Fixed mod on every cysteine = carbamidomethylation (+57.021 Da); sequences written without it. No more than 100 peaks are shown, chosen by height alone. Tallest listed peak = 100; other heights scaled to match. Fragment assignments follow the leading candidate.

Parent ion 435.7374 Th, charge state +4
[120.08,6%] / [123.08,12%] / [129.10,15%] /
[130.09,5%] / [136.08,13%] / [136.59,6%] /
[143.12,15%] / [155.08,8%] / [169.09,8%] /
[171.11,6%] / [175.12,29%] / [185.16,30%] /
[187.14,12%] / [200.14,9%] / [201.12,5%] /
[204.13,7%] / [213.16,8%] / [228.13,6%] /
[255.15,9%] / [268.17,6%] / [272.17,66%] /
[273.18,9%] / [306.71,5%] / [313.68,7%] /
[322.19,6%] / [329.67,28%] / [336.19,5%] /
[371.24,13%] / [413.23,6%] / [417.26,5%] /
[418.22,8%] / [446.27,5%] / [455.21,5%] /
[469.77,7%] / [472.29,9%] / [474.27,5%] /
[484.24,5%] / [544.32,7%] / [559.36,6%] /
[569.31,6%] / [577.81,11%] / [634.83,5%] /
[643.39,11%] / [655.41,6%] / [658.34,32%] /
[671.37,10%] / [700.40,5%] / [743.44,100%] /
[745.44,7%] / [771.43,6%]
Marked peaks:
- y2(2+), 136.59
- y1, 175.12
- y4-NH3(2+), 228.13
- y2-NH3, 255.15
- IPG internal, 268.17
- y2, 272.17
- y2 M+1, 273.18
- b6(2+), 336.19
- y3, 371.24
- b8(2+), 413.23
- b9(2+), 469.77
- y4, 472.29
- PGLTD internal, 484.24
- y5-NH3, 569.31
- b11(2+), 577.81
- b12(2+), 634.83
- b6, 671.37
Peptide call: KGEKDIPGLTDNTVPR, confident
Chemical formula: C74H126N22O26
Monoisotopic mass: 1738.9214 Da
Bonds covered: 8 of 15
Residues whose order the peaks leave open: K1-I6, P7-G8, T10-D11

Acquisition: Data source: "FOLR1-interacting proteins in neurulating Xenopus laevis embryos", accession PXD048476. The sample under study is from Xenopus laevis. The study asks how folate receptor 1 (FOLR1) acts during neural tube formation beyond its role in folate transport. FOLR1 was immunoprecipitated from lysates of neurulating Xenopus laevis embryos, and the co-precipitated proteins were identified by LC-MS/MS. Control immunoprecipitations used anti-GFP antibody or normal rabbit IgG. The enzyme used for digestion was trypsin. Acquisition was done on Q Exactive.